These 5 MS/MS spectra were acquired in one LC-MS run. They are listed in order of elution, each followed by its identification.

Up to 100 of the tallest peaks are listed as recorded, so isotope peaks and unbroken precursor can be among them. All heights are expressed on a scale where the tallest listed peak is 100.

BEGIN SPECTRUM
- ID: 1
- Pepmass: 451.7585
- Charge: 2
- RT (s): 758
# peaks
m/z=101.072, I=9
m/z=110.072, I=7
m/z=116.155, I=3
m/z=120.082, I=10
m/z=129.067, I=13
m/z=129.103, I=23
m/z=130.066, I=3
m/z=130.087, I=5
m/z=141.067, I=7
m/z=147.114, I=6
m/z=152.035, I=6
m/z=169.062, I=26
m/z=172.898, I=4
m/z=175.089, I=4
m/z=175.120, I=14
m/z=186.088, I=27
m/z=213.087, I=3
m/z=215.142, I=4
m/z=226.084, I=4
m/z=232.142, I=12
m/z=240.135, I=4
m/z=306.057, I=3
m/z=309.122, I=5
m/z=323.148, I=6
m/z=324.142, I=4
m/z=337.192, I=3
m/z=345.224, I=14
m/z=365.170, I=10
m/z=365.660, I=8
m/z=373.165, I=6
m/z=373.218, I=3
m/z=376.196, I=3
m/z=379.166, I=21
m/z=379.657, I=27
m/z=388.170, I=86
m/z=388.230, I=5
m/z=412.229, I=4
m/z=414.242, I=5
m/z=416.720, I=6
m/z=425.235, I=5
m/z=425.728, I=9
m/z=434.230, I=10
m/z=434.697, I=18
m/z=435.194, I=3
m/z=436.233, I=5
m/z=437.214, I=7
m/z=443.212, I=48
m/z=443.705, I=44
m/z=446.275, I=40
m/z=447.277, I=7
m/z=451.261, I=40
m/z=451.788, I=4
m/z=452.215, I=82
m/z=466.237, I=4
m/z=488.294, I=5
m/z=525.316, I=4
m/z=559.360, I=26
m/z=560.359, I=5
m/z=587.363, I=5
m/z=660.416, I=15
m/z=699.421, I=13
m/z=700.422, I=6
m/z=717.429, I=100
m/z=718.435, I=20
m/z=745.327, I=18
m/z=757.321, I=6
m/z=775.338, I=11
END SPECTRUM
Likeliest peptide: GQGTLTLGR, 0.99
Modifications: none | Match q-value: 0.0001 | Protein match: Selenate reductase, YgfK subunit (DEACI_0297, A0A8S0Y4I8)
Assignments: Imm-Q = 101.072 | b2-NH3 = 169.062 | y1 = 175.120 | b2 = 186.088 | b3-NH3 = 226.084 | y2 = 232.142 | y3 = 345.224 | y8-H2O++ = 414.242 | y4 = 446.275 | y4 isotope = 447.277 | y5 = 559.360 | y5 isotope = 560.359 | y7-H2O = 699.421 | y7-H2O isotope = 700.422 | y7 = 717.429 | y7 isotope = 718.435

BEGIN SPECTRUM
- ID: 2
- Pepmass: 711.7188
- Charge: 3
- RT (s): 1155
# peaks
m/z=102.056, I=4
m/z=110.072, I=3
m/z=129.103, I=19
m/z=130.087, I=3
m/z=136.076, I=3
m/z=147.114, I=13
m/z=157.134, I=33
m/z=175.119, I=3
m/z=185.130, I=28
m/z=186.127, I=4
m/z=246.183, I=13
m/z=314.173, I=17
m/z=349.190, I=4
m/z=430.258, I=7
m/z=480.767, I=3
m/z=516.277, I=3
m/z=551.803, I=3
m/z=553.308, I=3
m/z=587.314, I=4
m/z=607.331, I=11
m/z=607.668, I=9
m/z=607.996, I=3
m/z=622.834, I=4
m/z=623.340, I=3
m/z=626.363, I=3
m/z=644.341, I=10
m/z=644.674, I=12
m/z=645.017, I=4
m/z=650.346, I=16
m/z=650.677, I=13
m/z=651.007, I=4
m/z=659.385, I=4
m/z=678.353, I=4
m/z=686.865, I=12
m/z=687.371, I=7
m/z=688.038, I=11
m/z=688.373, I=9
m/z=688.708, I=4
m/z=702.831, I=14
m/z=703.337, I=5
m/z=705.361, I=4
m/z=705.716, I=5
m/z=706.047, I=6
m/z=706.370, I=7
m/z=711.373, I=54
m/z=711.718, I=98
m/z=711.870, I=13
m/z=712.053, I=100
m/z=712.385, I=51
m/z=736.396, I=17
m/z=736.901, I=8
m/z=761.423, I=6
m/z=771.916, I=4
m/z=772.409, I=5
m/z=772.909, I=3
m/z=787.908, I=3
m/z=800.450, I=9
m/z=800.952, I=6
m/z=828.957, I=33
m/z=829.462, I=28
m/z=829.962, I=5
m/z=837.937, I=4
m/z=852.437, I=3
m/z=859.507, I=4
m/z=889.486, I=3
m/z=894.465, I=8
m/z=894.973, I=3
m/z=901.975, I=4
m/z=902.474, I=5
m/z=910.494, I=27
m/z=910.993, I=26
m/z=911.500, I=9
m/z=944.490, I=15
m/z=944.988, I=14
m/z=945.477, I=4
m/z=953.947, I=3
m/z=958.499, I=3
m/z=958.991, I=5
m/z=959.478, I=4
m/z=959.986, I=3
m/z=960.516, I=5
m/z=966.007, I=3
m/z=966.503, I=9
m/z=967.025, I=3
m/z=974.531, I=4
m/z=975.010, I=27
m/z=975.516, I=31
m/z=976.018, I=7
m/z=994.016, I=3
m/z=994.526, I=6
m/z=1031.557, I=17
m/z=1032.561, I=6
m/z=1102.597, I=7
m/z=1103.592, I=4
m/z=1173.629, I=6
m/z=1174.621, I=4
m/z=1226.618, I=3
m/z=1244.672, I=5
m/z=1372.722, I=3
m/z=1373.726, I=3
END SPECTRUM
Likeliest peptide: ALEYGKVQAAAGDTVRQEVK, 0.99
Modifications: none | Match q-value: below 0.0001 | Protein match: Nucleotide-binding protein DEACI_0378 (DEACI_0378, A0A8S0VY17)
Assignments: Imm-E = 102.056 | y1-H2O = 129.103 | y1-NH3 = 130.087 | Imm-Y = 136.076 | y1 = 147.114 | a2 = 157.134 | b2 = 185.130 | GK internal = 186.127 | y2 = 246.183 | b3 = 314.173 | YGK internal = 349.190 | y7++ = 430.258 | b9++ = 480.767 | b10++ = 516.277 | b11++ = 551.803 | y11++ = 587.314 | y17+++ = 607.331 | y17+++ isotope = 607.668 | y17+++ 2nd isotope = 607.996 | y12++ = 622.834 | y12++ isotope = 623.340 | b6-H2O = 644.341 | y18+++ = 650.346 | y18+++ isotope = 650.677 | y18+++ 2nd isotope = 651.007 | y5 = 659.385 | y13-NH3++ = 678.353 | y13++ = 686.865 | y13++ isotope = 687.371 | y19+++ = 688.038 | y19+++ isotope = 688.373 | y19+++ 2nd isotope = 688.708 | prec-H2O+++ = 705.716 | prec-H2O+++ isotope = 706.047 | prec+++ = 711.718 | prec+++ isotope = 712.053 | prec+++ 2nd isotope = 712.385 | y14++ = 736.396 | y14++ isotope = 736.901 | b7 = 761.423 | y15++ = 800.450 | y15++ isotope = 800.952 | y16++ = 828.957 | y16++ isotope = 829.462 | y16++ 2nd isotope = 829.962 | y7 = 859.507 | b8 = 889.486 | y17-NH3++ = 901.975 | y17-NH3++ isotope = 902.474 | y17++ = 910.494 | y17++ isotope = 910.993 | y17++ 2nd isotope = 911.500 | b18++ = 944.490 | b18++ isotope = 944.988 | b9 = 960.516 | y18-H2O++ = 966.007 | y18-NH3++ = 966.503 | y8 = 974.531 | y18++ = 975.010 | y18++ isotope = 975.516 | y18++ 2nd isotope = 976.018 | b19++ = 994.016 | b19++ isotope = 994.526 | b10 = 1031.557 | b10 isotope = 1032.561 | b11 = 1102.597 | b11 isotope = 1103.592 | y11 = 1173.629 | y12 = 1244.672 | y13 = 1372.722 | y13 isotope = 1373.726

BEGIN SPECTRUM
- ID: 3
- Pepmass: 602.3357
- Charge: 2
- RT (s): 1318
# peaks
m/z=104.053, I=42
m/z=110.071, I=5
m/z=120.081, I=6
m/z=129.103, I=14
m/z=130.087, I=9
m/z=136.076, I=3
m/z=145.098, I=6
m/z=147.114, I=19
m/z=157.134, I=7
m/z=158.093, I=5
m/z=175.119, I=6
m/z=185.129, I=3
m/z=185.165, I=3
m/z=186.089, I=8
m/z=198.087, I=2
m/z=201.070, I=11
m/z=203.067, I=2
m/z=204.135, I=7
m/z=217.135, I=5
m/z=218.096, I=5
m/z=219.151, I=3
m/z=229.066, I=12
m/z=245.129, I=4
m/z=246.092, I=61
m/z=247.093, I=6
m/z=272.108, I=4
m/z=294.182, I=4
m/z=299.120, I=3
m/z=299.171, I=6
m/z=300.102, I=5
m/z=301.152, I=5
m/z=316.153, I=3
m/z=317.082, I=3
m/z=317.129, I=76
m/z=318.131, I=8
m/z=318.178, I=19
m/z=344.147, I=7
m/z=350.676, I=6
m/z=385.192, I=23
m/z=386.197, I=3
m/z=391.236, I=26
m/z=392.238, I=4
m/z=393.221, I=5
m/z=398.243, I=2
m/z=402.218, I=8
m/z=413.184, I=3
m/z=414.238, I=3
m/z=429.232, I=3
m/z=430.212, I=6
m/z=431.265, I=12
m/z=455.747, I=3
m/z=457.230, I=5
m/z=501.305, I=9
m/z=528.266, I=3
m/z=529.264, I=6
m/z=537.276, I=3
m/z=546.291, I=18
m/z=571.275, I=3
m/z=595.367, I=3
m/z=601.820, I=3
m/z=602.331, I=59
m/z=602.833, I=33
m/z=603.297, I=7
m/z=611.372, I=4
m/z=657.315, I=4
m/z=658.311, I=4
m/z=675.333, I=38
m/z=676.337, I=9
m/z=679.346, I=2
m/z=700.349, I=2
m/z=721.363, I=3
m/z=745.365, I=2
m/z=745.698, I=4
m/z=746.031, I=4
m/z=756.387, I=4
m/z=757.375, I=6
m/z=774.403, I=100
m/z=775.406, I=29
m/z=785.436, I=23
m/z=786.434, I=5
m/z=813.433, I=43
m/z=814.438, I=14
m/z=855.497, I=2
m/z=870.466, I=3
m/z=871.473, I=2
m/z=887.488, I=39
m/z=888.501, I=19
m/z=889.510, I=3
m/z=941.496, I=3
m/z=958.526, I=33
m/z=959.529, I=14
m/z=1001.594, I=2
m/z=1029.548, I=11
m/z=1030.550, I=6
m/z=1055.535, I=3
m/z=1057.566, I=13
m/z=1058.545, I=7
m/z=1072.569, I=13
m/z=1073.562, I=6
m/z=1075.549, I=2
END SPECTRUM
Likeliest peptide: SDIMRPIPFK, 0.98
Modifications: none | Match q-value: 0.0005 | Protein match: Selenate reductase, YgfK subunit (DEACI_0297, A0A8S0Y4I8)
Assignments: Imm-M = 104.053 | Imm-F = 120.081 | y1-H2O = 129.103 | y1-NH3 = 130.087 | y1 = 147.114 | b2 = 203.067 | y2 = 294.182 | b3 = 316.153 | b6++ = 350.676 | y3 = 391.236 | y3 isotope = 392.238 | b8++ = 455.747 | y8++ = 501.305 | prec++ = 602.331 | prec++ isotope = 602.833 | b6 = 700.349 | a7 = 785.436 | a7 isotope = 786.434 | b7 = 813.433 | b7 isotope = 814.438 | y8 = 1001.594

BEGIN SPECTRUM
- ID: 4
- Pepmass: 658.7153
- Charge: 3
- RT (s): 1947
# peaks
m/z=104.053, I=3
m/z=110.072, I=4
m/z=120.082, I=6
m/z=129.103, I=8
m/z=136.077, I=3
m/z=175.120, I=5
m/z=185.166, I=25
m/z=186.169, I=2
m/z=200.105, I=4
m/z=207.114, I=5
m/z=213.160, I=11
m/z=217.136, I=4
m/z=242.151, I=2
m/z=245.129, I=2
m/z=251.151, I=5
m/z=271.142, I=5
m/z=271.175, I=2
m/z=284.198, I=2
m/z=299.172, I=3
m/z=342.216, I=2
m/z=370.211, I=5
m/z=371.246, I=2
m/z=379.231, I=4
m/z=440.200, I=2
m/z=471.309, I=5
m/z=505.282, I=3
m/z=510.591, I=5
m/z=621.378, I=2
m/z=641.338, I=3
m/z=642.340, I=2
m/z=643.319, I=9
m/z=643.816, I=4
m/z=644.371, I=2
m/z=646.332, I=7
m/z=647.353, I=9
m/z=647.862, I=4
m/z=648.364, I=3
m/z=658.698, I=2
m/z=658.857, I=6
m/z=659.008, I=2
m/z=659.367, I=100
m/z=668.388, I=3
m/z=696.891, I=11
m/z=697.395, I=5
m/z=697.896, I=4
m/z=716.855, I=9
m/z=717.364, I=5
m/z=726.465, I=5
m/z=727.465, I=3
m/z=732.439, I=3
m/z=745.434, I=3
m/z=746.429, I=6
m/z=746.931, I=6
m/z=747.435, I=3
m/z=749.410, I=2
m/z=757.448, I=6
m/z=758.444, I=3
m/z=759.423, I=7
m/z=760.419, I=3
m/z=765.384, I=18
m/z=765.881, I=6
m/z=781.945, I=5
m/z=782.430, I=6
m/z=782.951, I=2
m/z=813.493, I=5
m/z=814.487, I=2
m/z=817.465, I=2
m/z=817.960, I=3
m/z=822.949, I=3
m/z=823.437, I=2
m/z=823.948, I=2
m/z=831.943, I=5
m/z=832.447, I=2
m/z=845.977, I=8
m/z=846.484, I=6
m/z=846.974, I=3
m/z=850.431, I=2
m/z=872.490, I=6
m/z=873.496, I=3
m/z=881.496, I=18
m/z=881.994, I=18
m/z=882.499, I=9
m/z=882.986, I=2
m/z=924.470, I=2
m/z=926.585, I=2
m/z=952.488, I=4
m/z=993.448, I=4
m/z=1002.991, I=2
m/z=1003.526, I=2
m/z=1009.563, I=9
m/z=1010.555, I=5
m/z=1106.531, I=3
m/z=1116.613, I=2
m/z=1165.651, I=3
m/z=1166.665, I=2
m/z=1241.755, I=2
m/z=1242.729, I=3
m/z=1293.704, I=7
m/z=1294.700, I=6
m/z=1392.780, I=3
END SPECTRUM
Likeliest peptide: VIAGAAVVGAGVHLIGNAATGR, 0.99
Modifications: none | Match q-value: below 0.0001 | Protein match: Ferredoxin hydrogenase (DEACI_0834, A0A8S0WEJ3)
Assignments: Imm-H = 110.072 | y1 = 175.120 | a2 = 185.166 | a2 isotope = 186.169 | AGA internal = 200.105 | b2 = 213.160 | IAG internal = 242.151 | AGAA internal = 271.142 | b3 = 284.198 | GAAV internal = 299.172 | y10++ = 505.282 | y7 = 646.332 | y14++ = 647.353 | y15++ = 696.891 | y15++ isotope = 697.395 | y15++ 2nd isotope = 697.896 | y16++ = 746.429 | y16++ isotope = 746.931 | y16++ 2nd isotope = 747.435 | y8 = 759.423 | y8 isotope = 760.419 | y17++ = 781.945 | y18++ = 817.465 | y18++ isotope = 817.960 | y19++ = 845.977 | y19++ isotope = 846.484 | y9 = 872.490 | y9 isotope = 873.496 | y20++ = 881.496 | y20++ isotope = 881.994 | y20++ 2nd isotope = 882.499 | y10 = 1009.563 | y12 = 1165.651 | y14 = 1293.704 | y14 isotope = 1294.700 | y15 = 1392.780

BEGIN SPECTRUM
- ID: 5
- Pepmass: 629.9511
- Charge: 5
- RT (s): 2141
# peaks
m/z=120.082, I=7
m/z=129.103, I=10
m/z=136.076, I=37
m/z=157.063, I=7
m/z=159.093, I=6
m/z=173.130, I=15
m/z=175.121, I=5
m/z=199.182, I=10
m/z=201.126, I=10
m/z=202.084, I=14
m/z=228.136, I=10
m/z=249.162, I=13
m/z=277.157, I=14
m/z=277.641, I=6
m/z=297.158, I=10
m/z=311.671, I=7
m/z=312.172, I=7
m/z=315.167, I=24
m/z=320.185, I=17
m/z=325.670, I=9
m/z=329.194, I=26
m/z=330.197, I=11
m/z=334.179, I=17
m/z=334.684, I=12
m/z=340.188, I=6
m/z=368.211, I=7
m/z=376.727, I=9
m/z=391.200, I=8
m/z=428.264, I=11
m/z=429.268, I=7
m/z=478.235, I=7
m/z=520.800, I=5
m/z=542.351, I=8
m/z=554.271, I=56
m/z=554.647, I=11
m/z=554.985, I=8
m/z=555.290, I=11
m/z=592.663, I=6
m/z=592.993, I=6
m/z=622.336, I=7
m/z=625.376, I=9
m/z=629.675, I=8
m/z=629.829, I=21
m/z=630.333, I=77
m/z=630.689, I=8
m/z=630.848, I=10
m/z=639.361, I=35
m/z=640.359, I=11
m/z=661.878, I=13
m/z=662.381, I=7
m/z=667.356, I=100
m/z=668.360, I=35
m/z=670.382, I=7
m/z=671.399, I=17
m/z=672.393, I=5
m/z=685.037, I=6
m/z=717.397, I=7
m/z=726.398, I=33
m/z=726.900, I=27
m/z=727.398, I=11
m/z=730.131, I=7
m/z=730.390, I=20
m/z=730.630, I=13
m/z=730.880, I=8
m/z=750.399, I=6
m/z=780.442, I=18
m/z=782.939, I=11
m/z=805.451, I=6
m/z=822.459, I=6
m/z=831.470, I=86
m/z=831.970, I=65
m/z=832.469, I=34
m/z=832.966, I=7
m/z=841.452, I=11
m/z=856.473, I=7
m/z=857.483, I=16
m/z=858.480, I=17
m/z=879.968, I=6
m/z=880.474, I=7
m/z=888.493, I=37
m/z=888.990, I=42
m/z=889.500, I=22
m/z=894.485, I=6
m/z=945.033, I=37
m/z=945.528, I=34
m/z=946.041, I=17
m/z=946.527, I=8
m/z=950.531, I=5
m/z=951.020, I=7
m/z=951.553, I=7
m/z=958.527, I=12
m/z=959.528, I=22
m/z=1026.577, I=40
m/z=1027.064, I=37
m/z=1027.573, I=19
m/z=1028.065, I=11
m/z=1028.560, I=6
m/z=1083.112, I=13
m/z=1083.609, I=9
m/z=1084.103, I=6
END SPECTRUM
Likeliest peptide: GREPNIINSLYLNPLELEEHNLKLQAK, 0.99
Modifications: none | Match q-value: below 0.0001 | Protein match: Ketoisovalerate oxidoreductase subunit VorB (DEACI_2534, A0A8S0W3Y4)
Assignments: y1-H2O = 129.103 | Imm-Y = 136.076 | y2-NH3 = 201.126 | NS internal = 202.084 | NI internal = 228.136 | LY-CO internal = 249.162 | LY internal = 277.157 | b5++ = 277.641 | INS-H2O internal = 297.158 | INS internal = 315.167 | b6-NH3++ = 325.670 | b6++ = 334.179 | PLE internal = 340.188 | YLN internal = 391.200 | NSLY internal = 478.235 | b5 = 554.271 | y14+++ = 554.647 | y14+++ isotope = 554.985 | y15+++ = 592.663 | y15+++ isotope = 592.993 | a6 = 639.361 | a6 isotope = 640.359 | y11++ = 661.878 | y11++ isotope = 662.381 | b6 = 667.356 | b6 isotope = 668.360 | y12-H2O++ = 717.397 | y12++ = 726.398 | y12++ isotope = 726.900 | y12++ 2nd isotope = 727.398 | b7 = 780.442 | y13++ = 782.939 | y14-H2O++ = 822.459 | y14++ = 831.470 | y14++ isotope = 831.970 | y14++ 2nd isotope = 832.469 | y14++ 3rd isotope = 832.966 | y15-NH3++ = 879.968 | y15-NH3++ isotope = 880.474 | y15++ = 888.493 | y15++ isotope = 888.990 | b8 = 894.485 | y16++ = 945.033 | y16++ isotope = 945.528 | y17++ = 1026.577 | y18++ = 1083.112 | y18++ isotope = 1083.609 | y18++ 2nd isotope = 1084.103

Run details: Biological source: Acididesulfobacillus acetoxydans. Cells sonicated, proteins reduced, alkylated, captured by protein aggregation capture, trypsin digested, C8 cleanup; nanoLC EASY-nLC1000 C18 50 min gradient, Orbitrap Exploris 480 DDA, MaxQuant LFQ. Sample details: strain: DSM 29876; material: cells; medium: anoxic basal medium with glycerol and yeast extract; time: mid-exponential phase; treatment: nitrate as electron acceptor (20 mM nitrate). Cleaved with trypsin. Fragment spectra were generated by HCD and measured on Orbitrap Exploris 480.